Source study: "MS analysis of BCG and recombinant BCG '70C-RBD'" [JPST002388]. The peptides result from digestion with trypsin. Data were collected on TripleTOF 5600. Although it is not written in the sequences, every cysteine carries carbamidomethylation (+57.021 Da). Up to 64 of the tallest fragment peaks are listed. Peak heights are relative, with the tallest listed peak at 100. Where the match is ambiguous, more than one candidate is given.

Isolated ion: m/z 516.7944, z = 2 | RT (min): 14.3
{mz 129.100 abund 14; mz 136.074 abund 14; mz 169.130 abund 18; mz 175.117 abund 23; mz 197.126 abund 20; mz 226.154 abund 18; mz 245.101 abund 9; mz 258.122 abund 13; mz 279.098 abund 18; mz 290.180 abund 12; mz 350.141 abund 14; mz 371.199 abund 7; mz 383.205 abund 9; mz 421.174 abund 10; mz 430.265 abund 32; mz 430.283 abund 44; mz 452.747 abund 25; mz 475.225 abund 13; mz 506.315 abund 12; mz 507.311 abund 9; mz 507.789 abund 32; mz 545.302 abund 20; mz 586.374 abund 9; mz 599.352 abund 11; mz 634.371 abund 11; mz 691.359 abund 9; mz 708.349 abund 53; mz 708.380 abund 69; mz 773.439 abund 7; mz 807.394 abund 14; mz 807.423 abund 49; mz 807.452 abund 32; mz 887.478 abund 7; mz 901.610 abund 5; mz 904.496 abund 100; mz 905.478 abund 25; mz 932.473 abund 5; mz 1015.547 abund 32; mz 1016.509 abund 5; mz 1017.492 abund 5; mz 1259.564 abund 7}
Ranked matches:
  KPVYDAALR	very high
Modified residues: none
Calculated mass: 1031.5764 Da
Error: -2.1 ppm
Matched intensity: 53%
Bonds covered: 6 of 8
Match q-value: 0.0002
Neutral mass: 1031.574 Da
Annotated peaks:
| m/z | ion |
|---|---|
| 136.07 | imm. Y |
| 175.12 | y1 |
| 197.13 | internal PV |
| 226.15 | b2 |
| 279.10 | internal YD |
| 421.17 | internal YDAA |
| 430.28 | y4 |
| 452.75 | y8++ |
| 507.79 | prec-H2O++ |
| 545.30 | y5 |
| 708.38 | y6 |
| 807.42 | y7 |
| 887.48 | y8-NH3 |
| 904.50 | y8 |